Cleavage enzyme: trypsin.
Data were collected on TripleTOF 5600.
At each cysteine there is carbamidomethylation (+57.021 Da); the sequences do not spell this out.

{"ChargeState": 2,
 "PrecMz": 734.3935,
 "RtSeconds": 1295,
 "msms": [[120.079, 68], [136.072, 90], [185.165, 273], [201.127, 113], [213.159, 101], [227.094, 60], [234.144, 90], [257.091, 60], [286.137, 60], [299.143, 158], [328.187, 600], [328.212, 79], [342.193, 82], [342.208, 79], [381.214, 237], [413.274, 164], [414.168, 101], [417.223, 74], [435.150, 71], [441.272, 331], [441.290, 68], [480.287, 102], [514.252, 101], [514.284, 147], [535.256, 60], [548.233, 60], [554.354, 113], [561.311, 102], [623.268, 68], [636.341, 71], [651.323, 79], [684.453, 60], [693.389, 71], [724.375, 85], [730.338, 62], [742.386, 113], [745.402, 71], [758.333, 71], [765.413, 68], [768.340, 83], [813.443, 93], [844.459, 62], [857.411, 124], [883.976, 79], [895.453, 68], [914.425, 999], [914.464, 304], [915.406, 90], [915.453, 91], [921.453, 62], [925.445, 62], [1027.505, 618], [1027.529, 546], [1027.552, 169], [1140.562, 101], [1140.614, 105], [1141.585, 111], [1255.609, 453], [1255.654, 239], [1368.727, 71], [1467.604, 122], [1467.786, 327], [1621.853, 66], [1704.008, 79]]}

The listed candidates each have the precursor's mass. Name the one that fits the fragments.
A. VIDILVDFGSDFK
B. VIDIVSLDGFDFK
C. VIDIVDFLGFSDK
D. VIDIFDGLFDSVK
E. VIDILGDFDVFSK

E, sequence VIDILGDFDVFSK. Compare the matched b and y ions: 10 for A, 8 for B, 8 for C, 9 for D and 15 for E.

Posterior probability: 0.99
Labelled peaks: 914.43: y8; 1027.51: y9; 328.19: b3; 1255.61: y11; 441.27: b4; 185.17: a2; 381.21: y3; 413.27: a4; 857.41: y7; 554.35: b5; 742.39: y6; 1140.61: y10; 480.29: y4; 213.16: b2; 514.25: y9 2+; 234.14: y2; 724.38: y6-H2O; 435.15: int GDFD; 1368.73: y12; 120.08: immonium F